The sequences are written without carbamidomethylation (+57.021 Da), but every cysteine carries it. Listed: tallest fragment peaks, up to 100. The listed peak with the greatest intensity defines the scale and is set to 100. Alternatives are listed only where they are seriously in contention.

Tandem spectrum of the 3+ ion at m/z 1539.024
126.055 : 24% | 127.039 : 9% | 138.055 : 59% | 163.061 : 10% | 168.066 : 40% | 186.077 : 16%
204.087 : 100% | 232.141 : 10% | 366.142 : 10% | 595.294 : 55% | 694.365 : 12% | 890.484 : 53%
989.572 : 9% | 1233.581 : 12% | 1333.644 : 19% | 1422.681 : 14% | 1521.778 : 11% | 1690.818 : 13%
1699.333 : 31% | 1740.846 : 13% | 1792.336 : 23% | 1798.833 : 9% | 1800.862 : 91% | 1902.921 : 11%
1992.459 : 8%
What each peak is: 232.141 y2, 595.294 y5, 694.365 y6, 890.484 y8, 1422.681 y13, 1233.581 y23²⁺, 1333.644 y25²⁺, 138.055 HexNAc fragment oxonium, 168.066 HexNAc-2H2O oxonium, 186.077 HexNAc-H2O oxonium, 204.087 HexNAc oxonium, 366.142 HexHexNAc oxonium, 1699.333 Y0²⁺, 1800.862 Y1²⁺
Peptide: SLGNVN[+1216.4229]FTVSAEAVESQELCGSEVPVVPEHGR via the M+1 peak, probability 90%
Modifications: an N-glycan of composition HexNAc2Hex5 on N6; Chemical formula: C190H305N43O87S; Calculated monoisotopic mass: 4613.0485 Da; Order taken from the database: S1-F7, T8-V9, S10-L19, C20-V24, P25-V26, P28-H30, G31-R32

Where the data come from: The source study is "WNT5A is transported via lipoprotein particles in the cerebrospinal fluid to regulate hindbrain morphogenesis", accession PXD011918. Source organism: Rattus norvegicus. Enzymatic digestion was performed using trypsin. Recorded on LTQ Orbitrap Elite.